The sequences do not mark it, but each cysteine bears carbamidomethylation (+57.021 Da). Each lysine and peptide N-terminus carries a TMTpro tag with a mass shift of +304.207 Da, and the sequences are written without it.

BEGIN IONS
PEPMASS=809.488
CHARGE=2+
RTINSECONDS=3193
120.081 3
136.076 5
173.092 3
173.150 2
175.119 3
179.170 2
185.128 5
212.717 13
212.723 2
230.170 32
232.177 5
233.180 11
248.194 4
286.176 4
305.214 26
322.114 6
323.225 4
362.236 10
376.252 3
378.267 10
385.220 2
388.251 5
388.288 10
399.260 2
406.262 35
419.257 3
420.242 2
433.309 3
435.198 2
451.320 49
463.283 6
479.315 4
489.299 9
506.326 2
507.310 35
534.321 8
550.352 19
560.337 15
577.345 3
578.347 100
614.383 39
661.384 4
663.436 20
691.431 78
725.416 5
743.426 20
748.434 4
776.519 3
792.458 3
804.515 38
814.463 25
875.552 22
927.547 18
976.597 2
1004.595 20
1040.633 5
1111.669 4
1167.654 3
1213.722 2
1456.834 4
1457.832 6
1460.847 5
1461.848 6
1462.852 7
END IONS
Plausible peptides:
- TTAIIAEYK, 0.99
PTMs: only the fixed ones; Molecular formula: C62[13C]14H126N12[15N]4O21; Monoisotopic mass: 1616.9635 Da; Protein match: RAB GTPase activating protein 1-like (Rabgap1l, A0A8I6AXS5); Residues: 902-910; Order not shown by the fragments: none
Peaks accounted for: 451.320 (y1), 614.383 (y2), 743.426 (y3), 814.463 (y4), 927.547 (y5), 1040.633 (y6), 1111.669 (y7), 406.262 (b1), 507.310 (b2), 578.347 (b3), 691.431 (b4), 804.515 (b5), 875.552 (b6), 1004.595 (b7), 1167.654 (b8), 433.309 (y1-H2O), 725.416 (y3-H2O), 489.299 (b2-H2O), 560.337 (b3-H2O), 378.267 (a1), 479.315 (a2), 550.352 (a3), 663.436 (a4), 776.519 (a5), 976.597 (a7), 173.092 (internal-TA), 185.128 (internal-AI), 286.176 (internal-TAI), 399.260 (internal-TAII), 136.076 (Imm-Y), 305.214 (intact tag)

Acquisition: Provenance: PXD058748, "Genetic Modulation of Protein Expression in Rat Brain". Species sampled: Rattus norvegicus. The peptides result from digestion with trypsin. The mass spectrometer used was Orbitrap Fusion, with HCD as the fragmentation method.